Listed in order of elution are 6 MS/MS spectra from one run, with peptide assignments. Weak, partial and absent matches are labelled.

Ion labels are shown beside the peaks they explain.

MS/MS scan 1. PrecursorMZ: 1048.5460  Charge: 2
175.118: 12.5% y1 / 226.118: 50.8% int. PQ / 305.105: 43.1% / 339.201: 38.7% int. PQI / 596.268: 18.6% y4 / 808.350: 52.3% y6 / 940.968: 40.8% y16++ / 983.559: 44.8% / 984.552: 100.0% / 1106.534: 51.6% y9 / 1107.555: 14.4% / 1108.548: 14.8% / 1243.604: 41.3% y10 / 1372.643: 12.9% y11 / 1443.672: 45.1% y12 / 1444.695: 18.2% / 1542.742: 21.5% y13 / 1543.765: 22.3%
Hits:
1) ITPQIVAEHGLKPDEYER with an M+1 precursor: 99%
Matched intensity: 60%; Cleavages seen: 9 of 17; From protein: Phosphoribosylformylglycinamidine synthase subunit PurL (purL, A0A1I7N3H2); Neutral mass: 2095.077 Da (M+1 peak); Residues the ladder does not order: I1-T2, P3-I5, G10-K12, P13-D14, E15-E17

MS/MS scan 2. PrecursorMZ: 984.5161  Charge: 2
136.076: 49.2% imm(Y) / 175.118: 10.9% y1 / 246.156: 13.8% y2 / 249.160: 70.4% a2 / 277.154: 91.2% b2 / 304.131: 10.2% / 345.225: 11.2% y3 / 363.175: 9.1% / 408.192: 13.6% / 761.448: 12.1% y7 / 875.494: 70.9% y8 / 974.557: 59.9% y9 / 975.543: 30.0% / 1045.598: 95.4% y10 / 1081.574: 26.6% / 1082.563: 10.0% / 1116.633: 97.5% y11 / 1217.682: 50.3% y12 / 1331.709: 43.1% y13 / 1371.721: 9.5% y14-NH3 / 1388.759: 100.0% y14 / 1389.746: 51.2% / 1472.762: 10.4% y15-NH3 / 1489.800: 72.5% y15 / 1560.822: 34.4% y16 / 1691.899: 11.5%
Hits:
1) YLEATGNTAAVNTTTLVAR with an M+2 precursor: 99%
Matched intensity: 85%; Cleavages seen: 14 of 18; Neutral mass: 1967.018 Da (M+2 peak); Residues the ladder does not order: Y1-L2, T13-L16

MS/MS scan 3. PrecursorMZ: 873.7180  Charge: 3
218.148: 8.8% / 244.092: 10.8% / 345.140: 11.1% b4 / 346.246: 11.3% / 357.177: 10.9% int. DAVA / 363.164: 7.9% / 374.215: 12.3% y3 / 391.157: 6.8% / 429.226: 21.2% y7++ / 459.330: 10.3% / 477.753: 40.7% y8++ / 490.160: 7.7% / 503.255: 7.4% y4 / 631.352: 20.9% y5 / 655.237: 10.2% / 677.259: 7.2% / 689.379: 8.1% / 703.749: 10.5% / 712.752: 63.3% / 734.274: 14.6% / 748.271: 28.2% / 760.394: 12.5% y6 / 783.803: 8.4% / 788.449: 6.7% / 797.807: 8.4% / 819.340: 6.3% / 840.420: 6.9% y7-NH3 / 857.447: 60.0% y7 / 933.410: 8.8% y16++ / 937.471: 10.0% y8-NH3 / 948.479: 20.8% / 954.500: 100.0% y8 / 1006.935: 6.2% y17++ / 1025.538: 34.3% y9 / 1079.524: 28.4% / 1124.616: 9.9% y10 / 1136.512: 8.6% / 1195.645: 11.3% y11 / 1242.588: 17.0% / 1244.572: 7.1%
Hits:
1) SAADYVFLDC[Carbamidomethyl]EDAVAPPEKEQAR and a calcium ion in place of two protons (+37.947 Da), position not fixed by the fragments: 90%
Neutral mass: 2618.132 Da

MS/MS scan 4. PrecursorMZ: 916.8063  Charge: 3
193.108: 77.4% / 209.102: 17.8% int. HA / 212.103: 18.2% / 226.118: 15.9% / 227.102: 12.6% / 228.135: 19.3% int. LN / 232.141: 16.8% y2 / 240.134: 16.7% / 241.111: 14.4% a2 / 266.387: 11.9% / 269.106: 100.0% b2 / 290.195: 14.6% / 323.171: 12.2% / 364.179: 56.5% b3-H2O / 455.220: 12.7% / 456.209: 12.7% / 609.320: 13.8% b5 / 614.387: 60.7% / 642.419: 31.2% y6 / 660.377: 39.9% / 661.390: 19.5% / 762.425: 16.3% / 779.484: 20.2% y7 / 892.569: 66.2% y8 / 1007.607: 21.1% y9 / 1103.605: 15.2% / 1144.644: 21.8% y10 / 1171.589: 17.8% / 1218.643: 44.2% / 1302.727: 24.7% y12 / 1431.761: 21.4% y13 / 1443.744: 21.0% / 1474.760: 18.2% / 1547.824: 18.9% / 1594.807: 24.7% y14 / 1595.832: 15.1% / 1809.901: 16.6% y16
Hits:
1) HMLNLETVNTYEGTHDIHALILGR with an M+1 precursor: 98%
Matched intensity: 50%; Cleavages seen: 12 of 23; From protein: glutaryl-CoA dehydrogenase (ETF) (SAMN04488557_0199, A0A1I7MTX7); Neutral mass: 2747.397 Da (M+1 peak); Residues the ladder does not order: H1-M2, L3-L5, E6-V8, N9-T10, G13-T14, A19-L22, G23-R24

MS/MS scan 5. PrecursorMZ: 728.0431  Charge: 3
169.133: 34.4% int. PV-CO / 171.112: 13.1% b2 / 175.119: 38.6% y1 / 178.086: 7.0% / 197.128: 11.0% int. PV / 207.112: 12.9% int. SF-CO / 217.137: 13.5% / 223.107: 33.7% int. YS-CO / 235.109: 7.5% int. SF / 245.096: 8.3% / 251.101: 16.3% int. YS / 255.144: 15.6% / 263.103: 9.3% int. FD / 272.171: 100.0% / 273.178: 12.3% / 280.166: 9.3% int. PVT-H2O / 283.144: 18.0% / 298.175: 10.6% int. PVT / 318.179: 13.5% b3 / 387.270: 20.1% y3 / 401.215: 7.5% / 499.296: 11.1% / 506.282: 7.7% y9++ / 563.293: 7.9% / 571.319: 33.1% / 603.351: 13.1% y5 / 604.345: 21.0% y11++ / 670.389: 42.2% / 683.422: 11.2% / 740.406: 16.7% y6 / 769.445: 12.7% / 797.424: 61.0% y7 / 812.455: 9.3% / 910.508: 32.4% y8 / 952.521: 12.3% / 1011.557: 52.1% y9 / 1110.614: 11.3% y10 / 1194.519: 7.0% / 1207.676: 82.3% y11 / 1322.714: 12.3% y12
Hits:
1) IGFYSGSFDPVTLGHTDVIR with an M+1 precursor: 90%
Matched intensity: 62%; Cleavages seen: 12 of 19; From protein: Phosphopantetheine adenylyltransferase (coaD, A0A1I7N2T4); Neutral mass: 2181.107 Da (M+1 peak); Residues the ladder does not order: I1-G2, Y4-F8, T16-D17, V18-I19

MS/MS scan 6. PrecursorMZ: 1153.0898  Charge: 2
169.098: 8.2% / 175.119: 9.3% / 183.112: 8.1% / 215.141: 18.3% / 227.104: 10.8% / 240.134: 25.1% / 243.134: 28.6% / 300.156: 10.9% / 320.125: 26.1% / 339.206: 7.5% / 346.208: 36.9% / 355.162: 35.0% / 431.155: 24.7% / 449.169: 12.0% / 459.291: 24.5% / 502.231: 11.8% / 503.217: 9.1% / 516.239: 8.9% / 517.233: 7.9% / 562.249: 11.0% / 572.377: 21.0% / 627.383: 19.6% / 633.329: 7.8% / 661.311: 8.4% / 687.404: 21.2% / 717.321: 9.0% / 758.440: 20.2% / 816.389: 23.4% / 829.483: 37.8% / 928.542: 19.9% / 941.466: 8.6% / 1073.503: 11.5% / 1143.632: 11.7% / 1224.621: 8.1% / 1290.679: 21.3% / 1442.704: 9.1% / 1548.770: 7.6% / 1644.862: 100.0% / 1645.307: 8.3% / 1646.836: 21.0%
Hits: no peptide assigned
Neutral mass: 2304.165 Da

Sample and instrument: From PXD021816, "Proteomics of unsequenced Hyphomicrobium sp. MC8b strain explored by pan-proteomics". Biological source: Hyphomicrobium sp. MC8b. The sample: strain: MC8b; material: cells; medium: mineral minimal medium; time: exponential phase; genome: PRJEB40967. Peptides were generated by digestion with trypsin. Instrument | Q Exactive HF.